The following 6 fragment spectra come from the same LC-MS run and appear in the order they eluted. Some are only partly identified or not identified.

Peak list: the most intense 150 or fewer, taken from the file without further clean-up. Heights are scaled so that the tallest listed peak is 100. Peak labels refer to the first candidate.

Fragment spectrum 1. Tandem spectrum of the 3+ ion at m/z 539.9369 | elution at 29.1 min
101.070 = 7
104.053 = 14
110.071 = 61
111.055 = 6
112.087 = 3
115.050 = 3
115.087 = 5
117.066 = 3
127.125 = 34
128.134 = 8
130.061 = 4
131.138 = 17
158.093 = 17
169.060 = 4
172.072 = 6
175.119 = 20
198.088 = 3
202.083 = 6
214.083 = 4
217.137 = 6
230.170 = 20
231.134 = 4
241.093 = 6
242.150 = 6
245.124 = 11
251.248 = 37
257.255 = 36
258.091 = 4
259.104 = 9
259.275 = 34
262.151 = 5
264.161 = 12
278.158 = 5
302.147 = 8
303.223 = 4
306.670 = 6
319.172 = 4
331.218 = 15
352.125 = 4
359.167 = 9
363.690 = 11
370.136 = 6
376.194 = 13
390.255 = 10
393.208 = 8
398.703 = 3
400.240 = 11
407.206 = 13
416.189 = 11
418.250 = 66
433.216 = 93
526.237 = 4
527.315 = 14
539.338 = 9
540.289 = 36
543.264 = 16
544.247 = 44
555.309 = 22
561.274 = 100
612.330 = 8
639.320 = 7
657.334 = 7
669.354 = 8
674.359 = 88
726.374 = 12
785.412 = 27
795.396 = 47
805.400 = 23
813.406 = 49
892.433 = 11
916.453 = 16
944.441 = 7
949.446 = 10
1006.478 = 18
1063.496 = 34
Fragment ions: imm Q at 101.07; imm M at 104.05; imm H at 110.07; imm R-NH3 at 112.09; int(GG) at 115.05; tag reporter at 127.13; tag reporter at 128.13; tag reporter at 131.14; y_1-NH3 at 158.09; int(GGG) at 172.07; y_1 at 175.12; int(GGS) at 202.08; intact tag at 230.17; int(IQ) at 242.15; y_2-NH3 at 245.12; int(GGGS) at 259.10; y_2 at 262.15; b_3^2 at 278.16; y_3-NH3 at 302.15; a_1 at 303.22; b_4^2 at 306.67; y_3 at 319.17; b_1 at 331.22; y_4-NH3 at 359.17; b_6^2 at 363.69; y_4 at 376.19; a_2 at 390.26; b_2-H2O at 400.24; b_7^2 at 407.21; y_5-NH3 at 416.19; b_2 at 418.25; y_5 at 433.22; a_3 at 527.32; y_6-H2O at 543.26; y_6-NH3 at 544.25; b_3 at 555.31; y_6 at 561.27; b_4 at 612.33; y_7-NH3 at 657.33; b_5 at 669.35; y_7 at 674.36; b_6 at 726.37; a_7 at 785.41; b_7-H2O at 795.40; y_8 at 805.40; b_7 at 813.41; y_9 at 892.43; a_8 at 916.45; b_8 at 944.44; y_10 at 949.45; y_11 at 1006.48; y_12 at 1063.50
Ranked matches:
#1 (tmt)-TSHGGGSMIQGGGSR | tentative, 40%
#2 (tmt)-TSHGGGSIMQGGGSR | doubtful, 30%
#3 another sequence or form | doubtful, 30%
The order of two neighbouring residues is in doubt.
Neutral mass: 1616.789 Da

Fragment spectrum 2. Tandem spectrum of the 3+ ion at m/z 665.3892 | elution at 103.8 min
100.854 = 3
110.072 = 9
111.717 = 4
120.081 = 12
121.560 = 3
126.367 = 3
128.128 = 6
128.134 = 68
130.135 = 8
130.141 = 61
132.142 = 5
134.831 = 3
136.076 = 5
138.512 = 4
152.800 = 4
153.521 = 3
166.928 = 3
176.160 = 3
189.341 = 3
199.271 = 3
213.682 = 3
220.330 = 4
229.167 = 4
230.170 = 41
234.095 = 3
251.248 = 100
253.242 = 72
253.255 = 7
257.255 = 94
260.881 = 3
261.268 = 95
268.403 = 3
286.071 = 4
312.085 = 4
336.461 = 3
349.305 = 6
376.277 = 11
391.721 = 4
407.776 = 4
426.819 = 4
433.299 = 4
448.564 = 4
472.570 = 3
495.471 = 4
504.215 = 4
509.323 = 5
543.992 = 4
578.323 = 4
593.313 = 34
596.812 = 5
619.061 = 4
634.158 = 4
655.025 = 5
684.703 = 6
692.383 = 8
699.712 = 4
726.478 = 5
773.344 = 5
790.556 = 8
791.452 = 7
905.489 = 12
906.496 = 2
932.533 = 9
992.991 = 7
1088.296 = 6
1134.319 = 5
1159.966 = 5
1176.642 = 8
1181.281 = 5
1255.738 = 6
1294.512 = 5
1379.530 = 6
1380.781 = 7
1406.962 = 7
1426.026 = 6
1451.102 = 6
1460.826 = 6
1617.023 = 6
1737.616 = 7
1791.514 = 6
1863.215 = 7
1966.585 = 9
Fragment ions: imm F at 120.08; tag reporter at 128.13; tag reporter at 128.13; tag reporter at 130.14; tag reporter at 130.14; intact tag at 230.17; y_1 at 376.28; b_3 at 593.31; b_4 at 692.38; y_3 at 790.56; b_5 at 791.45; b_6 at 905.49; b_6 M+1 at 906.50
Ranked matches:
#1 (tmt)-TFDVVNPSN(deam)GK(tmt)K(tmt) | tentative, 50%
#2 another sequence or form | tentative, 50%
Neutral mass: 1993.146 Da

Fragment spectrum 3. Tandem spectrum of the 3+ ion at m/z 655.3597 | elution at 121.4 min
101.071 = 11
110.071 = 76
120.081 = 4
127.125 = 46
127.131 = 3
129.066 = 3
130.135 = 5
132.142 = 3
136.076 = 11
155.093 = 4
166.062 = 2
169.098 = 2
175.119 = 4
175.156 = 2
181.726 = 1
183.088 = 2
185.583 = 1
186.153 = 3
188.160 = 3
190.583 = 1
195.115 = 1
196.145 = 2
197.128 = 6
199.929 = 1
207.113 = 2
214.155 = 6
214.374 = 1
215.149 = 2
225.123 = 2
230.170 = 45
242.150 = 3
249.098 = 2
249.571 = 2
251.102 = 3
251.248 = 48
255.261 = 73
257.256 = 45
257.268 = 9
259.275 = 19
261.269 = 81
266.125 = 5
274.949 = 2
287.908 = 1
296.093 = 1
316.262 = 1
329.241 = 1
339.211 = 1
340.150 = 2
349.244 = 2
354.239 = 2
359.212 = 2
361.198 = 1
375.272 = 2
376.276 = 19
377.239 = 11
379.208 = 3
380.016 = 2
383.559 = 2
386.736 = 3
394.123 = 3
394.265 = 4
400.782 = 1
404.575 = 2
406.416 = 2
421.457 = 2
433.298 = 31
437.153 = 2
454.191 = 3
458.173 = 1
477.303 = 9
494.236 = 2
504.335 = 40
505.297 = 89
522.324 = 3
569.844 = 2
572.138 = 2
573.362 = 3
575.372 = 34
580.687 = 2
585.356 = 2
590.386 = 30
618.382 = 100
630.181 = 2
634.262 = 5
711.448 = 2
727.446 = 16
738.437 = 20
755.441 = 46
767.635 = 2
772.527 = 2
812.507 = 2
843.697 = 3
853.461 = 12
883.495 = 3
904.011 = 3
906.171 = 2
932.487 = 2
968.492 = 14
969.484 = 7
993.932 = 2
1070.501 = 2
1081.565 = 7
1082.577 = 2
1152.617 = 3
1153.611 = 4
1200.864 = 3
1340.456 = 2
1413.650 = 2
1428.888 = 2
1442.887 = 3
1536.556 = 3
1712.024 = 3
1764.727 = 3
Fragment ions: imm Q at 101.07; imm H at 110.07; imm F at 120.08; tag reporter at 127.13; tag reporter at 127.13; int(AG) at 129.07; tag reporter at 130.14; imm Y at 136.08; int(QL-CO) at 214.16; intact tag at 230.17; int(QL) at 242.15; int(HQ) at 266.13; a_1 at 349.24; y_1 at 376.28; b_1 at 377.24; int(QLH) at 379.21; int(DDY) at 394.12; y_2 at 433.30; a_2 at 477.30; int(HQID) at 494.24; y_3 at 504.34; b_2 at 505.30; y_4 at 575.37; a_3 at 590.39; b_3 at 618.38; a_4 at 727.45; y_5 at 738.44; b_4 at 755.44; y_6 at 853.46; b_5 at 883.50; y_7 at 968.49; y_8 at 1081.57; y_8 M+1 at 1082.58
Ranked matches:
#1 (tmt)-FQLHQIDDYAAGK(tmt) | leaning, 75%
#2 another sequence or form | doubtful, 25%
Neutral mass: 1963.057 Da

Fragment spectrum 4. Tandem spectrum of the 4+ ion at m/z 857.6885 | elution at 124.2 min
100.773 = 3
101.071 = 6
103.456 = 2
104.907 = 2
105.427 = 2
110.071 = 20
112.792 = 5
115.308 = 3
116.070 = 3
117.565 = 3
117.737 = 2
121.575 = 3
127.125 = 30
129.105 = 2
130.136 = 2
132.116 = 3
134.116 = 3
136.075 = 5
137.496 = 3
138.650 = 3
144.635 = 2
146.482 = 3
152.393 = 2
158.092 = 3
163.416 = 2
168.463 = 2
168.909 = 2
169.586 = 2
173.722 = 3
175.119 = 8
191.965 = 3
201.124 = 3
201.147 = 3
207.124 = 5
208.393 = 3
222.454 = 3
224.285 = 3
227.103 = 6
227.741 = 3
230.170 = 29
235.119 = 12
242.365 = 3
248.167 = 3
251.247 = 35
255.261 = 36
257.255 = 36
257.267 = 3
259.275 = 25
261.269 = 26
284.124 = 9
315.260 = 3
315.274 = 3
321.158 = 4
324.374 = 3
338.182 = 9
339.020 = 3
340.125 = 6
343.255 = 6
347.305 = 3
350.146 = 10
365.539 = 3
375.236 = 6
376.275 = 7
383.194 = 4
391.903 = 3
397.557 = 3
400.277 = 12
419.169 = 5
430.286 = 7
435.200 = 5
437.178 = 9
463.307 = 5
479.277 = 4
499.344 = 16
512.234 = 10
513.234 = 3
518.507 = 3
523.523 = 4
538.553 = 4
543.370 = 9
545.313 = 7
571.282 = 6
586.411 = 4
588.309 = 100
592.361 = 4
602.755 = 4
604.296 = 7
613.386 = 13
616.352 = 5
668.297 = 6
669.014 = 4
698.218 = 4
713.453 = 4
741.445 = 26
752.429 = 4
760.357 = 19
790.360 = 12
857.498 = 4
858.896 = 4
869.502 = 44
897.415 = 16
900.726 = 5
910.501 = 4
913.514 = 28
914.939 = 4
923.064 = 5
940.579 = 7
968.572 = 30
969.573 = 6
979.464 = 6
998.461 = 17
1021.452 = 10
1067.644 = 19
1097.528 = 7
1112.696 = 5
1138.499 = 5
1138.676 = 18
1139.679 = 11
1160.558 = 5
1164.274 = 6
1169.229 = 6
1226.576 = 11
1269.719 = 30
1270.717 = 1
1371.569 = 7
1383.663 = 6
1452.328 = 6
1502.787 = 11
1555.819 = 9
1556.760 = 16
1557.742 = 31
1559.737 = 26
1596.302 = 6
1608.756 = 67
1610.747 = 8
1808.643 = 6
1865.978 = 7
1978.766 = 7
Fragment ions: imm Q at 101.07; imm H at 110.07; tag reporter at 127.13; tag reporter at 130.14; y_1-NH3 at 158.09; y_1 at 175.12; int(SI) at 201.12; int(PH-CO) at 207.12; int(PE) at 227.10; intact tag at 230.17; int(PH) at 235.12; int(PEG) at 284.12; a_1 at 315.26; int(VTH) at 338.18; int(HDS) at 340.13; b_1 at 343.26; int(PHD) at 350.15; int(PEGV) at 383.19; b_2 at 400.28; int(PHDS) at 437.18; b_3 at 499.34; int(PEGVE) at 512.23; int(PEGVE) M+1 at 513.23; y_5-NH3 at 571.28; y_5 at 588.31; b_4 at 613.39; a_5 at 713.45; b_5 at 741.45; y_7 at 760.36; b_6 at 869.50; y_8 at 897.42; a_7 at 940.58; b_7 at 968.57; b_7 M+1 at 969.57; y_9 at 998.46; b_8 at 1067.64; y_10 at 1097.53; b_9 at 1138.68; b_9 M+1 at 1139.68; y_11 at 1226.58; b_10 at 1269.72; b_10 M+1 at 1270.72; y_15 at 1608.76
Ranked matches:
#1 (tmt)-LGVNQQVVAMPHDSIPEGVEVTHGDPNTTR picked at isotope +1 | confident, 99%
Theoretical neutral mass: 3425.7201 Da
Backbone bonds with an ion: 18 of 29
Neutral mass: 3426.725 Da (M+1 peak)

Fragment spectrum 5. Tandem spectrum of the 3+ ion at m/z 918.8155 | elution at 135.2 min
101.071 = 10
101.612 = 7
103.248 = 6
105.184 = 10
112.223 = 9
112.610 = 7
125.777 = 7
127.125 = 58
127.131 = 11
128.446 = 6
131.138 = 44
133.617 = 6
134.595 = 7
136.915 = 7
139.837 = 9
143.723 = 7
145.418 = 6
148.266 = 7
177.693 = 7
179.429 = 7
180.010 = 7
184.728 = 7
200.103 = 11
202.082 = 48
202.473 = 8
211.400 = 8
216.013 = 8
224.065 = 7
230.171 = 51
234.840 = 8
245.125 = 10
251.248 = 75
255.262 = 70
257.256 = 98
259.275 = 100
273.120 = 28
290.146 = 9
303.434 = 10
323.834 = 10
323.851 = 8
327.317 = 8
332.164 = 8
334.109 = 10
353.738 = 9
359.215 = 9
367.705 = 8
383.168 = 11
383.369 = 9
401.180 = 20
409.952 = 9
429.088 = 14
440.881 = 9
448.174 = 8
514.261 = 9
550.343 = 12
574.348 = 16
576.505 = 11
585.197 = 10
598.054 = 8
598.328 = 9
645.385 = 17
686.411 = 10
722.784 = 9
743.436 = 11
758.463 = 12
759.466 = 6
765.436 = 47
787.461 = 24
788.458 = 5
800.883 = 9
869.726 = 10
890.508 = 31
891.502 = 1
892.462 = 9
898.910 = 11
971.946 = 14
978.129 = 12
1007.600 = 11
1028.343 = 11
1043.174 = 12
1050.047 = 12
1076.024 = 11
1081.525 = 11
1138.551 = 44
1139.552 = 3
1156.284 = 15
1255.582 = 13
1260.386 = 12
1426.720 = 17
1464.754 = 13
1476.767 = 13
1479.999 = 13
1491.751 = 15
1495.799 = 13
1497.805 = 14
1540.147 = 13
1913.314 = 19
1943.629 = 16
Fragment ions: imm Q at 101.07; tag reporter at 127.13; tag reporter at 127.13; tag reporter at 131.14; b_3 at 202.08; intact tag at 230.17; a_4 at 245.13; b_4 at 273.12; b_5-H2O at 383.17; b_5 at 401.18; b_6 at 514.26; y_3 at 550.34; y_5 at 765.44; y_9 at 1081.53; y_10 at 1138.55; y_10 M+1 at 1139.55; y_11 at 1495.80
Ranked matches:
#1 SGGAQLLSDMIVSK(tmt)GGSGDSQK(tmt)SS | fairly confident, 90%
Theoretical neutral mass: 2753.4271 Da
Backbone bonds with an ion: 9 of 23
Neutral mass: 2753.425 Da

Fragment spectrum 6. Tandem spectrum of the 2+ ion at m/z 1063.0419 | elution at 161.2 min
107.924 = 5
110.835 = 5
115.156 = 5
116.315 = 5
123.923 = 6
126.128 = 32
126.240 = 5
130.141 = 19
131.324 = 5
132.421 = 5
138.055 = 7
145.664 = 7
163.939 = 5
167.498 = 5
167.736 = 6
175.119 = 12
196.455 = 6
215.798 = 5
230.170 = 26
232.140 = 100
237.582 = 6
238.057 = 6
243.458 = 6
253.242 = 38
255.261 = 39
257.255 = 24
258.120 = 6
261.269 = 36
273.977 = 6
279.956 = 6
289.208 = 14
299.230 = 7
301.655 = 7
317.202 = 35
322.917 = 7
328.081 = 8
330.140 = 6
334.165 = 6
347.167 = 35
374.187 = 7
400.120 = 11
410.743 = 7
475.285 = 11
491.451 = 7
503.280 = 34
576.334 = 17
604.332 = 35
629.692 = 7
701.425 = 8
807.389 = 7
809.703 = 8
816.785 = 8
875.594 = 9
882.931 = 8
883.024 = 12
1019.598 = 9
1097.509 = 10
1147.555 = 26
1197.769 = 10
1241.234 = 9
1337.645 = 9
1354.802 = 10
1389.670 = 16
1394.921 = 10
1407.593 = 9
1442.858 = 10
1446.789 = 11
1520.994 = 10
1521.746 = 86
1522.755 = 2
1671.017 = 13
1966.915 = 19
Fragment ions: tag reporter at 126.13; tag reporter at 130.14; y_1 at 175.12; intact tag at 230.17; y_2 at 232.14; a_1 at 289.21; b_1 at 317.20; y_3-NH3 at 330.14; y_3 at 347.17; a_2 at 475.29; b_2 at 503.28; a_3 at 576.33; b_3 at 604.33; b_10 at 1147.56; b_12 at 1389.67; y_15 at 1521.75; y_15 M+1 at 1522.76
Ranked matches:
#1 (tmt)-SWTPSTGGSGIEYIIN(deam)GR | confident, 99%
Theoretical neutral mass: 2124.0690 Da
Backbone bonds with an ion: 8 of 17
Neutral mass: 2124.069 Da

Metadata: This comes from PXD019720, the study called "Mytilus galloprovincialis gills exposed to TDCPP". The material is from Mytilus galloprovincialis. Conditions of this sample: run type: fraction series; material: gills; mixed conditions: control, solvent control (acetone) and TDCPP 10 µg/L at 7 and 28 days; extract: high pH reversed-phase peptide fraction; fraction: fraction 5. Digestion enzyme: trypsin. Measurements were performed with LTQ Orbitrap Elite as the instrument.